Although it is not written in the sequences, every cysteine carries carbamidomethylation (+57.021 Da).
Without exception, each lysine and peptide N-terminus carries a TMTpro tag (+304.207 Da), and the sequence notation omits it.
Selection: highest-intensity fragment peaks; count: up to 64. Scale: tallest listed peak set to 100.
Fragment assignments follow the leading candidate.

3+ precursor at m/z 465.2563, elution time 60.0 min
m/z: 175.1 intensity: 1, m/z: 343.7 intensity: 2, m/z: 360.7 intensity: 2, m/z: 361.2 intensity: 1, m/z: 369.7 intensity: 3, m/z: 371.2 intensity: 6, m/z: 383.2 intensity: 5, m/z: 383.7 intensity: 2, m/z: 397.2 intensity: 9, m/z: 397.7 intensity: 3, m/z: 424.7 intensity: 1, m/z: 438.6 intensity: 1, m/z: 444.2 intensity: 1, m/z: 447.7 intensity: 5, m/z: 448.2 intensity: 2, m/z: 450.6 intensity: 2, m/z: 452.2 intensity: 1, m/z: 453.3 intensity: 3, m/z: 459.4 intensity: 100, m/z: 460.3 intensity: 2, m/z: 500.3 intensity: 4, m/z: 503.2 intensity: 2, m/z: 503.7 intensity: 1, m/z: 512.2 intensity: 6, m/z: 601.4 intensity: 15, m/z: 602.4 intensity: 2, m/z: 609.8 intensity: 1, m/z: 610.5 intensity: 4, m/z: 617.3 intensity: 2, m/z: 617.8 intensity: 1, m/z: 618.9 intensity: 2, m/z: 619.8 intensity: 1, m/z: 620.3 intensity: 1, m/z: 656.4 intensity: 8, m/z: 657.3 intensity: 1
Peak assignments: y6-H2O++ = 360.7, y6++ = 369.7, y3 = 371.2, b4++ = 397.2, b5++ = 447.7, precursor-H2O+++ = 459.4, y4 = 500.3, b6++ = 512.2, y5 = 601.4, y5 iso1 = 602.4, b8++ = 610.5, b3 = 656.4, b3 iso1 = 657.3
Suggested sequence: FFGHTEPVR (near certain)
Modified residues: only the fixed ones | Molecular formula: C59[13C]7H97N15[15N]2O16 | Calculated monoisotopic mass: 1392.7475 Da | Share of listed intensity explained: 81% | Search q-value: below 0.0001 | Observed mass: 1392.747 Da | Residues whose order the peaks leave open: F1-G3, P7-V8

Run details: Sample: Streptomyces formicae. Protein cleavage by trypsin. Instrument: Orbitrap Eclipse, CID. Expect fragment mass errors of up to 0.5 m/z.